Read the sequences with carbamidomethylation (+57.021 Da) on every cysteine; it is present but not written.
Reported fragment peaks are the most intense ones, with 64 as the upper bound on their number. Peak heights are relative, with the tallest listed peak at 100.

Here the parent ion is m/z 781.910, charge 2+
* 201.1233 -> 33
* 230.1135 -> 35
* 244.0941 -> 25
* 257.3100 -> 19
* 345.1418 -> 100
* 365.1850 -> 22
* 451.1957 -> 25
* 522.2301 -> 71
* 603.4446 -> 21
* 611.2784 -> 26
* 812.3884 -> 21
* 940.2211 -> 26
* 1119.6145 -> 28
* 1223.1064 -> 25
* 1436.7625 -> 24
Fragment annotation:
- 230.1135: b2
- 345.1418: b3
- 365.1850: y3
- 1119.6145: y10
First choice: TQDVAQTVLEIAM(ox)K (prob. 0.90)
Modified residues: oxidation on M13
Explained intensity: 37%
Precursor neutral mass: 1561.805 Da
Order not shown by the fragments: T1-Q2, A5-I11, A12-K14

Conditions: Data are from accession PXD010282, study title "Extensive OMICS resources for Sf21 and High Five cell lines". Species in the dataset: Spodoptera frugiperda and Trichoplusia ni. Sample details: strain: High Five; material: cells; extract: tryptic peptides, high pH reversed-phase prefractionated; method: MaxQuant Andromeda peak list, HCD FTMS. Proteolysis was carried out with trypsin. Charge deconvolution was applied to those fragments whose charge was readable.